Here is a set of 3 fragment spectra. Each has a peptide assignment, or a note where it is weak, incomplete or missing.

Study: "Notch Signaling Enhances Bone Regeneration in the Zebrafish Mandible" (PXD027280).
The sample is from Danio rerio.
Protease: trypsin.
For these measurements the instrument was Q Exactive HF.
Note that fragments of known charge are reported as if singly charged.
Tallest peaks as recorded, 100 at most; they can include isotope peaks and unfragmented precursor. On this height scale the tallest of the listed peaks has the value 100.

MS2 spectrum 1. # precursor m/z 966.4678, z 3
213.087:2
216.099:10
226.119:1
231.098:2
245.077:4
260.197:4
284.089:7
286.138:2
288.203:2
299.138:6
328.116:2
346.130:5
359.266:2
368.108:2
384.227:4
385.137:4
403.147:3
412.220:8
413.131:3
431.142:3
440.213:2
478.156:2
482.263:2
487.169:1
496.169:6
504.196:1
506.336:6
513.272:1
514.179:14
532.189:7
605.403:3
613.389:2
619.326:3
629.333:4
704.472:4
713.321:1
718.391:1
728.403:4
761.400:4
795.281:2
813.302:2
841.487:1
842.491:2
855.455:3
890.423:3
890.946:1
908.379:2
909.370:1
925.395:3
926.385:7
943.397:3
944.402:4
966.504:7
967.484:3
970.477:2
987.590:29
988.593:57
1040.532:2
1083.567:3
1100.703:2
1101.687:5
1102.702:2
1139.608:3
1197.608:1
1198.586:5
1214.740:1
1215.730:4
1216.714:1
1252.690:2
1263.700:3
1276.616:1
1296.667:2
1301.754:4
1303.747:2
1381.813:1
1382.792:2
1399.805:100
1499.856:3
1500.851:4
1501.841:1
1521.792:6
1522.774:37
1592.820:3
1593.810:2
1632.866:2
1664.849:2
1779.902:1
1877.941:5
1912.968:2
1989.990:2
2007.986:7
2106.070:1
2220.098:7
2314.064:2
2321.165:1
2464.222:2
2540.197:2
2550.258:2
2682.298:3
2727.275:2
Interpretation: SQMSGSVNVEVDAAPQVDLN[Deamidated]HVMAEIR
Estimated probability: 90%
Lower-ranked matches: SQMSGSVNVEVDAAPQVDLNHVMAEIR at M+1 [5%]
Precursor mass error: +4.2 ppm; Cleavages seen: 12 of 26; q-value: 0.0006
Annotation (first sequence):
288.20,y2
619.33,y5
718.39,y6
855.46,y7
970.48,y8
1083.57,y9
1198.59,y10
1522.77,y13
1664.85,y15
2007.99,y18
2464.22,y23
2682.30,y25
216.10,b2
1989.99,y18-H2O

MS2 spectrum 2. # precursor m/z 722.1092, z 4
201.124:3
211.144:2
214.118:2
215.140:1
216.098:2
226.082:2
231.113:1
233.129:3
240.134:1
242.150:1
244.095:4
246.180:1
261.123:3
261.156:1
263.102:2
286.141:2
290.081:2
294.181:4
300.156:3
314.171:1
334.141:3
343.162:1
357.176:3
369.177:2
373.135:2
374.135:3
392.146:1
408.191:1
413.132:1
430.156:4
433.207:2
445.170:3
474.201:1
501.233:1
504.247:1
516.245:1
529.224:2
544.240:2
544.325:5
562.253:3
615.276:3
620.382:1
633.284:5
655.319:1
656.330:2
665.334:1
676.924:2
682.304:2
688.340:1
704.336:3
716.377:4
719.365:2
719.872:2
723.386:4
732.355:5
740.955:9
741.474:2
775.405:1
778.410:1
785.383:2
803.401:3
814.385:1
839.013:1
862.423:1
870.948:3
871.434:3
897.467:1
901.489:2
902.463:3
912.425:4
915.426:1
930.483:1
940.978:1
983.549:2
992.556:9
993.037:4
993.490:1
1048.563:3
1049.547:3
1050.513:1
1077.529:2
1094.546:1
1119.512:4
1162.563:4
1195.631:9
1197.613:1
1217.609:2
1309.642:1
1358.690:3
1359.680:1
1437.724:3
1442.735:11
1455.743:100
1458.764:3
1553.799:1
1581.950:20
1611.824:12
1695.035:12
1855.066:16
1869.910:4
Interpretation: GIEFDAVAVNEEGVPYFFK[Carbamidomethyl]GDHLFK
Estimated probability: 70%
Lower-ranked matches: anything else [30%]
Annotation:
294.18,y2
544.33,y4
716.38,y6
901.49,y7
1048.56,y8
1195.63,y9
1358.69,y10
1455.74,y11
1611.82,y13
870.95,y14 2+
1869.91,y15
1077.53,y18 2+
775.41,y20 3+
300.16,b3
562.25,b5
633.28,b6
732.36,b7
803.40,b8
902.46,b9
1437.72,y11-H2O
719.37,y11-H2O 2+
862.42,y14-NH3 2+
544.24,b5-H2O
615.28,b6-H2O
785.38,b8-H2O
1162.56,b21-H2O 2+
214.12,int. VN
216.10,int. NE-CO
226.08,int. NE-H2O
233.13,int. PY-CO
242.15,int. AVA
244.10,int. NE
261.12,int. PY
263.10,int. FD
286.14,int. DAV
334.14,int. FDA
343.16,int. VNE
357.18,int. DAVA
373.14,int. NEE
374.14,int. EFD-H2O
392.15,int. EFD
408.19,int. PYF
430.16,int. NEEG
433.21,int. FDAV
719.87,y11-H2O 2+ M+1

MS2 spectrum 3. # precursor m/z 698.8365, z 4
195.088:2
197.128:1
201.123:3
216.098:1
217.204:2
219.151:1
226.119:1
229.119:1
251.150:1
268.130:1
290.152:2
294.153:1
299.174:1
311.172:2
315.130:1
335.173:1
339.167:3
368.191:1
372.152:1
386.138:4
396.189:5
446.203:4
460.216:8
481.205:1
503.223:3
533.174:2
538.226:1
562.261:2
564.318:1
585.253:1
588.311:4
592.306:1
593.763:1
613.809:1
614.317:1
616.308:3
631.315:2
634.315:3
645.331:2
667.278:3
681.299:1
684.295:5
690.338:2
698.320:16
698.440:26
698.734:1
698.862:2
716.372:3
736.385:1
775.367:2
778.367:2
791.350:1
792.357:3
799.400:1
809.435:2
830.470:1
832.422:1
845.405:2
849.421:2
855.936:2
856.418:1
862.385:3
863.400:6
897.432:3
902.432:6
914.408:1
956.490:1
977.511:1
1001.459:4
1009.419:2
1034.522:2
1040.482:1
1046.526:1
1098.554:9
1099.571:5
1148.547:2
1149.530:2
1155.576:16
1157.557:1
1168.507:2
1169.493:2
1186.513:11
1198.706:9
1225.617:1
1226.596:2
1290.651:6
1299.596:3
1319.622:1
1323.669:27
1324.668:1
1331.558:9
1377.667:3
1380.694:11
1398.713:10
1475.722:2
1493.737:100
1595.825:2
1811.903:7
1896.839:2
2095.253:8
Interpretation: GEQGPSGAP[Oxidation]GFQGLP[Oxidation]GPAGPVGEAGKP[Oxidation]GDR
Estimated probability: 70%
Lower-ranked matches: anything else [30%]
Annotation:
460.22,y4
588.31,y5
645.33,y6
716.37,y7
845.41,y8
902.43,y9
1098.55,y11
1155.58,y12
613.81,y13 2+
1323.67,y14
1380.69,y15
1493.74,y16
832.42,y18 2+
315.13,b3
372.15,b4
684.30,b8
1186.51,b13
1299.60,b14
1475.72,y16-H2O
538.23,b6-H2O
1168.51,b13-H2O
1169.49,b13-NH3
197.13,int. PV
216.10,int. SGA
226.12,int. GPA
268.13,int. P[Oxidation]GP
299.17,int. QGL
311.17,int. GPVG
339.17,int. P[Oxidation]GPA
396.19,int. P[Oxidation]GPAG
446.20,int. P[Oxidation]GFQ
503.22,int. P[Oxidation]GFQG
616.31,int. P[Oxidation]GFQGL
1324.67,y14 M+1